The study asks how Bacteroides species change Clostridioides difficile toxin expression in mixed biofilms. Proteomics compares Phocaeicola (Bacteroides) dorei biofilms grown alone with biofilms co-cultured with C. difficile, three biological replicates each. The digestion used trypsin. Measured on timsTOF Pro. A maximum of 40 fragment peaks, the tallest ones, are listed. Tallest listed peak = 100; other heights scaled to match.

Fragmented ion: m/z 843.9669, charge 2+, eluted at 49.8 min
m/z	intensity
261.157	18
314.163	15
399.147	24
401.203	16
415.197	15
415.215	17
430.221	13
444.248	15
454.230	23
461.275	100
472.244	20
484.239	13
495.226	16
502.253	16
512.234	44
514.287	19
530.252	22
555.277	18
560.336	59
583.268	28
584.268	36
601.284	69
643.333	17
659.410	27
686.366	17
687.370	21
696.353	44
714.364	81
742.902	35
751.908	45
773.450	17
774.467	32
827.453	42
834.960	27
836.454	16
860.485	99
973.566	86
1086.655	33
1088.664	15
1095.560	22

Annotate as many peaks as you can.
m/z 261.157: y2
m/z 461.275: y4
m/z 560.336: y5
m/z 659.410: y6
m/z 773.450: y7
m/z 860.485: y8
m/z 973.566: y9
m/z 1086.655: y10
m/z 751.908: y14++
m/z 472.244: b5
m/z 601.284: b6
m/z 714.364: b7
m/z 827.453: b8
m/z 444.248: y4-NH3
m/z 742.902: y14-H2O++
m/z 454.230: b5-H2O
m/z 583.268: b6-H2O
m/z 696.353: b7-H2O
m/z 834.960: p-H2O++
m/z 401.203: int. IEGT

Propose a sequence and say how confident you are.
AIEGTEILSNVVSLNK
How sure: high
Other candidates: -